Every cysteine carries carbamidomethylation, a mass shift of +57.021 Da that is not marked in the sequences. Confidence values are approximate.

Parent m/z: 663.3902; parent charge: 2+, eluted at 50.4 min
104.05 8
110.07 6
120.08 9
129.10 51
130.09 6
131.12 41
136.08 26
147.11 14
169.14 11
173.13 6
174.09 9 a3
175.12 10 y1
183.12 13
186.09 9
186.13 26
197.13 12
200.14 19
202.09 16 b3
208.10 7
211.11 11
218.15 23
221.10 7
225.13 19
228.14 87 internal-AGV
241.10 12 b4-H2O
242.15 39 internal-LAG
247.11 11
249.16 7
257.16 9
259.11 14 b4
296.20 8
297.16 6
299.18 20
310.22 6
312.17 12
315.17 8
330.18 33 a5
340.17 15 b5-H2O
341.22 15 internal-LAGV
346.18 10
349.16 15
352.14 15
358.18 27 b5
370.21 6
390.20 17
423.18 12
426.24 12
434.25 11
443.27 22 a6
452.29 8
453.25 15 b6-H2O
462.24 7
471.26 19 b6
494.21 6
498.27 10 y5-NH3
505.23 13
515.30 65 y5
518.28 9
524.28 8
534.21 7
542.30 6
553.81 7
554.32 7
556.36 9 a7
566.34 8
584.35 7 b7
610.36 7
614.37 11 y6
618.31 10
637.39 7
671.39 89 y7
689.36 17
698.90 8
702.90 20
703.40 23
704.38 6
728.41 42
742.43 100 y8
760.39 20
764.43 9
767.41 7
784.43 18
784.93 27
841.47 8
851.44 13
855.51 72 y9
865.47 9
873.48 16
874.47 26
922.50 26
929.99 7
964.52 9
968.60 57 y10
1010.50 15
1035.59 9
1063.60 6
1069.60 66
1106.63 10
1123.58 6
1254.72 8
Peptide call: GGSGVLLAGVPGVSR (near certain)
Molecular formula: C57H100N18O18
Theoretical neutral mass: 1324.7463 Da
Share of listed intensity explained: 42%
Bonds covered: 9 of 14
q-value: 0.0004
Protein: Alanine dehydrogenase (ald, A0AAW9JKQ8)
Location: 153-167
Species: Carnobacterium maltaromaticum
Residues the ladder does not order: G1-S3, P11-S14

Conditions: Sample conditions: material: bacterial cells; medium: meat simulation medium; time: exponential growth phase. Cleaved with trypsin. The fragmentation method was HCD, and the measurements were made on Q Exactive HF-X.